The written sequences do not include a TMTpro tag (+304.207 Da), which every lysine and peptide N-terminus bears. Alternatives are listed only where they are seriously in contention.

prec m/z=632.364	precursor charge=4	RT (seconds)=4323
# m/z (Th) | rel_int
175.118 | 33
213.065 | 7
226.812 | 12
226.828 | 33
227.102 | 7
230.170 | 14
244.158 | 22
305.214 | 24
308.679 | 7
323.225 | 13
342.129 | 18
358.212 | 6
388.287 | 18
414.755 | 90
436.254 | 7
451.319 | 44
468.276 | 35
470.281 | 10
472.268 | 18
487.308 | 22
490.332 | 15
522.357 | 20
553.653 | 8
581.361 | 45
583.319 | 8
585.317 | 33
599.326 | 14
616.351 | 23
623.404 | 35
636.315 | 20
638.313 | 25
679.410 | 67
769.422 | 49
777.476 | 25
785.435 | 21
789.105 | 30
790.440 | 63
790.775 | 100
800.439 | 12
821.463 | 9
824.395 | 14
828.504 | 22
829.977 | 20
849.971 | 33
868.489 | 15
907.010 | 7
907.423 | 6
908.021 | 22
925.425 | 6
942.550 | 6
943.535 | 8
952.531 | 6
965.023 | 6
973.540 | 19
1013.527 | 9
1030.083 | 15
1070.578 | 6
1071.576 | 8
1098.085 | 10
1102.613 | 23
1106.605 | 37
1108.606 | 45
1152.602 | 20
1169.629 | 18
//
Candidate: YLMGVGKPEDLVEGVRR, probability 0.99
Mods: only the fixed ones; Monoisotopic mass: 2525.4285 Da; Share of listed intensity explained: 52%; Residues the ladder does not order: G6-K7, P8-E9, G14-R16
Marked peaks:
| m/z | ion |
|---|---|
| 414.76 | y7(2+) |
| 679.41 | b7(2+) |
| 769.42 | b4 |
| 581.36 | b2 |
| 468.28 | b1 |
| 849.97 | b10(2+) |
| 585.32 | y10(2+) |
| 175.12 | y1 |
| 305.21 | whole tag |
| 616.35 | y5 |
| 908.02 | y14(2+) |
| 487.31 | y4 |
| 244.16 | y4(2+) |
| 828.50 | y7 |
| 829.98 | y12(2+) |
| 1152.60 | y10-NH3 |
| 973.54 | y15(2+) |
| 1169.63 | y10 |
| 342.13 | int. PED |
| 472.27 | y8(2+) |
| 490.33 | int. GK |
| 1030.08 | y16(2+) |
| 868.49 | b5 |
| 599.33 | y5-NH3 |
| 470.28 | y4-NH3 |
| 821.46 | y12-NH3(2+) |
| 943.54 | y8 |
| 553.65 | y12(3+) |
| 227.10 | int. PE |
| 308.68 | y5(2+) |
| 358.21 | y6(2+) |
| 965.02 | y15-NH3(2+) |

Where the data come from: Proteolysis: trypsin. Measured on Orbitrap Fusion Lumos.